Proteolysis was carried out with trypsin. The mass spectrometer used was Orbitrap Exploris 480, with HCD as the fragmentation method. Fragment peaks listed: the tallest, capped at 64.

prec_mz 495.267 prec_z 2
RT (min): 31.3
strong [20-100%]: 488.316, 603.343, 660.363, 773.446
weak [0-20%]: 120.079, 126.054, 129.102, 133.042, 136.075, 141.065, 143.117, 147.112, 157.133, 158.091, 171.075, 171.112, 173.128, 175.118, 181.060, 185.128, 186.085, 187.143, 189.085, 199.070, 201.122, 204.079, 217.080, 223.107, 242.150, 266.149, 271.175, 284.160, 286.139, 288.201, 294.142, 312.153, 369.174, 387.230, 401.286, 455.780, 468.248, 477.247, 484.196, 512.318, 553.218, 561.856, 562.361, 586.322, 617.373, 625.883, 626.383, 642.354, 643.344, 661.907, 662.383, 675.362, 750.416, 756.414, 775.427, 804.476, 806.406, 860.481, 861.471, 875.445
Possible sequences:
1. ESIGDSLLR	99%
Mods: none | Elemental formula: C41H72N12O16 | Theoretical neutral mass: 988.5189 Da | Matched intensity: 69% | Backbone bonds with an ion: 8 of 8 | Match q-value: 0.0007 | Neutral mass: 988.519 Da | Order not shown by the fragments: none
Peak assignments: y6 660.36, y4 488.32, y7 773.45, y5 603.34, y1 175.12, b2 217.08, b2-H2O 199.07, int. SI-CO 173.13, a2 189.09, b3-H2O 312.15, y2 288.20, y3 401.29, int. IG-CO 143.12, y6-H2O 642.35, y8 860.48, int. IG 171.11, int. IGD 286.14, y1-NH3 158.09, b4-H2O 369.17, y7-NH3 756.41, int. SI 201.12, y2-NH3 271.18, y7++ 387.23, b5-H2O 484.20